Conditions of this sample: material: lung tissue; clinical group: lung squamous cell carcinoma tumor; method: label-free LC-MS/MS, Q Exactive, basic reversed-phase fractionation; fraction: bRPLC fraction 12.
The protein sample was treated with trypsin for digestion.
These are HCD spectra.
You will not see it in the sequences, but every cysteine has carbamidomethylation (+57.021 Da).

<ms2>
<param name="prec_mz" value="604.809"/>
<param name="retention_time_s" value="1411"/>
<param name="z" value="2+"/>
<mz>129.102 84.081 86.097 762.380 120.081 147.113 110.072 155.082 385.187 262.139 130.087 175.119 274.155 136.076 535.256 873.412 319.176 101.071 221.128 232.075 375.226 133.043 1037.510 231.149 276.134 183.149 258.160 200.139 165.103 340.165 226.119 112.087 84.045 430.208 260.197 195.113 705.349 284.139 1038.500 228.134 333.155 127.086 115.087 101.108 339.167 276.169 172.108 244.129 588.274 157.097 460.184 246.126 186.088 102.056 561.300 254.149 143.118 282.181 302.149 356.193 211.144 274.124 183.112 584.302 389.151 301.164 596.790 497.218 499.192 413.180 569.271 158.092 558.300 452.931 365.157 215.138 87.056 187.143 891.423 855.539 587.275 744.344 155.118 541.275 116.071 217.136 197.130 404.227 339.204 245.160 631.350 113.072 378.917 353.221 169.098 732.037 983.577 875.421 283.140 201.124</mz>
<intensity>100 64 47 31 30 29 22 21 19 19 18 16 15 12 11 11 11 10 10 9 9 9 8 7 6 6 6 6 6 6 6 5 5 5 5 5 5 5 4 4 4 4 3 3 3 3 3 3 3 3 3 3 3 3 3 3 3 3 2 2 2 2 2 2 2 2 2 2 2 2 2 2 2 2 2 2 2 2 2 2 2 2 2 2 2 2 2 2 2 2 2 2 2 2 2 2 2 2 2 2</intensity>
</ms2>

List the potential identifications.
[Carbamyl]-KFQGVACLDK (99%)

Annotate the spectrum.
84.045: imm. Q-NH3, 84.081: imm. K-NH3, 86.097: imm. L/I, 101.071: imm. Q, 101.108: imm. K, 120.081: imm. F, 129.102: y1-H2O, 130.087: y1-NH3, 133.043: imm. C(cam), 147.113: y1, 172.108: b1, 228.134: internal-GVA, 244.129: y2-H2O, 262.139: y2, 301.164: b2-H2O, 302.149: b2-NH3, 319.176: b2, 333.155: internal-FQG, 356.193: internal-QGVA, 375.226: y3, 389.151: internal-CLD, 430.208: b3-NH3, 460.184: internal-ACLD, 535.256: y4, 762.380: y7, 873.412: y8-NH3, 1037.510: y9

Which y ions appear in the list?
y1, y2, y3, y4, y7 and y9.